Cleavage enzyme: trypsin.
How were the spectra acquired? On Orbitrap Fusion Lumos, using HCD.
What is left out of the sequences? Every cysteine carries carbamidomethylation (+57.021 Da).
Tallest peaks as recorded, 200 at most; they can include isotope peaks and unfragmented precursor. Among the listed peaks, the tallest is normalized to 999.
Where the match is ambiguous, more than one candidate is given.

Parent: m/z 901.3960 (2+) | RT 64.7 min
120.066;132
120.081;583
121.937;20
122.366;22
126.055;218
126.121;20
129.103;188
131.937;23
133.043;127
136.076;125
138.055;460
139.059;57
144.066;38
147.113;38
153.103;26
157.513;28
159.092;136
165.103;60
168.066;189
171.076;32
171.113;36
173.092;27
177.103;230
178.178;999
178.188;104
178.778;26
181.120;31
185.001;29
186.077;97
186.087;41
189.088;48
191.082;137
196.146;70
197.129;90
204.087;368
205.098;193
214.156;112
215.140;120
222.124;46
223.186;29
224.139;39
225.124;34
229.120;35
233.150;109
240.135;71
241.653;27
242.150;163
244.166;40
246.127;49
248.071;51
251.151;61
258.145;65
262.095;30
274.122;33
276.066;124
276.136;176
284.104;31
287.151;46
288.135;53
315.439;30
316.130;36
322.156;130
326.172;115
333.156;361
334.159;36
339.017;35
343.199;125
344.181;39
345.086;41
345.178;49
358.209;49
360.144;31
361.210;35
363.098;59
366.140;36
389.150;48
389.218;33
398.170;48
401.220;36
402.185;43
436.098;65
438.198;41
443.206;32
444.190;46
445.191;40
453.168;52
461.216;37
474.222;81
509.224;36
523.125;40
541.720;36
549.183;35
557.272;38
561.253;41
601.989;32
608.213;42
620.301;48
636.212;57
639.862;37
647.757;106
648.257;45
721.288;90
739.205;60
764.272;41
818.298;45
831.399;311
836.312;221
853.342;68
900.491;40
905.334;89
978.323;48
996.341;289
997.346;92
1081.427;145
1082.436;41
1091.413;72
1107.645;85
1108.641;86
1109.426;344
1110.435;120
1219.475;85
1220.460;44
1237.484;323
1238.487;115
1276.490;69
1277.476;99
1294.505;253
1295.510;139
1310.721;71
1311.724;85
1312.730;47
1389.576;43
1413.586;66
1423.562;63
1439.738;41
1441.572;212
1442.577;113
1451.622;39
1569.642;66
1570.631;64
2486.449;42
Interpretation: KESESCDCLQGFQLT
Est. probability: 99%
Not ruled out: none close
Monoisotopic mass: 1800.7659 Da | Mass error: +6.4 ppm | Bonds covered: 13 of 14 | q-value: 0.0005 | Specificity: one end was not made by the enzyme
Peak identities:
y1+ 120.066
y2+ 233.150
y3+ 361.210
b2+ 258.145
b3+ 345.178
b4+ 474.222
b5+ 561.253
b6+ 721.288
b7+ 836.312
b8+ 996.341
b9+ 1109.426
b10+ 1237.484
b11+ 1294.505
b11++ 647.757
b12+ 1441.572
b13+ 1569.642
y2-H2O+ 215.140
y3-H2O+ 343.199
y3-NH3+ 344.181
b2-H2O+ 240.135
b7-H2O+ 818.298
b8-H2O+ 978.323
b9-H2O+ 1091.413
b10-H2O+ 1219.475
b10-NH3+ 1220.460
b11-H2O+ 1276.490
b11-NH3+ 1277.476
b12-H2O+ 1423.562
a9+ 1081.427
a12+ 1413.586
internal-QGF 333.156
internal-SCD-H2O 345.086
internal-SCD 363.098
internal-DCL 389.150
internal-FQL 389.218
internal-CLQ 402.185
internal-CDC 436.098
internal-QGFQ 461.216
internal-SCDC 523.125
internal-CDCL 549.183
Imm-F 120.081
Imm-C(cam) 133.043
internal-QGF iso1 334.159
b11++ iso1 648.257
b8+ iso1 997.346
a9+ iso1 1082.436
b9+ iso1 1110.435
b10+ iso1 1238.487
b11+ iso1 1295.510
b12+ iso1 1442.577